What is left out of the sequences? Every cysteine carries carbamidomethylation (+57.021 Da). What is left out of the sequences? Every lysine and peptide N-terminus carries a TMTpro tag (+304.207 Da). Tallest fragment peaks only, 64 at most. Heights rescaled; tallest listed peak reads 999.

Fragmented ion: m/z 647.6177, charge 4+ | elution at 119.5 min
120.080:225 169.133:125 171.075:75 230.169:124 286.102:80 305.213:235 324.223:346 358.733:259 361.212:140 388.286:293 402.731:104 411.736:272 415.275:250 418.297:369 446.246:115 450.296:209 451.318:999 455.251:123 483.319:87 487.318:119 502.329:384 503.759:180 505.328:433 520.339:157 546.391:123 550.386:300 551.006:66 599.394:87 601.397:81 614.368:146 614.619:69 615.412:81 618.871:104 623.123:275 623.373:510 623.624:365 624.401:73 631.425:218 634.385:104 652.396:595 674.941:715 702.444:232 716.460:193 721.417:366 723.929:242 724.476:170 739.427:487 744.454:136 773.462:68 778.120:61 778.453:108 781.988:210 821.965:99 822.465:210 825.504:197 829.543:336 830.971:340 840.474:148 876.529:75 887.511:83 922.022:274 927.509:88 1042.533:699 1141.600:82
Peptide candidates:
1. ISFSTSDVSKLS[Phospho]PVK: 99%
Mods: phosphorylation on S12 | Chemical formula: C95[13C]21H195N20[15N]6O36P | Monoisotopic mass: 2586.4492 Da | Mass error: -2.9 ppm | Share of listed intensity explained: 78% | Bond coverage: 13 of 14 | Precursor neutral mass: 2586.442 Da
Explained peaks: 120.080 (F immonium), 305.213 (tag ion), 324.223 (y3(2+)), 358.733 (y4-98(2+)), 415.275 (y5-98(2+)), 418.297 (b1), 451.318 (y1), 487.318 (b2-18), 502.329 (int(SK-18)), 505.328 (b2), 520.339 (int(SK)), 546.391 (int(KL)), 550.386 (y2), 623.123 (precursor-98(4+)), 623.373 (precursor-98(4+) iso1), 623.624 (precursor-98(4+) iso2), 624.401 (a3), 631.425 (y6-98(2+)), 634.385 (b3-18), 652.396 (b3), 674.941 (y7-98(2+)), 716.460 (y4-98), 721.417 (b4-18), 723.929 (y7(2+)), 724.476 (y8-98(2+)), 739.427 (b4), 773.462 (y8(2+)), 781.988 (y9-98(2+)), 821.965 (b10-18(2+)), 822.465 (b5-18), 825.504 (y10-98(2+)), 829.543 (y5-98), 830.971 (b10(2+)), 840.474 (b5), 887.511 (b11(2+)), 922.022 (b12-98(2+)), 927.509 (b6), 1042.533 (b7), 1141.600 (b8)

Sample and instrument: Sample details: fraction: 1. Proteins were digested with trypsin. For these spectra the fragmentation method was HCD.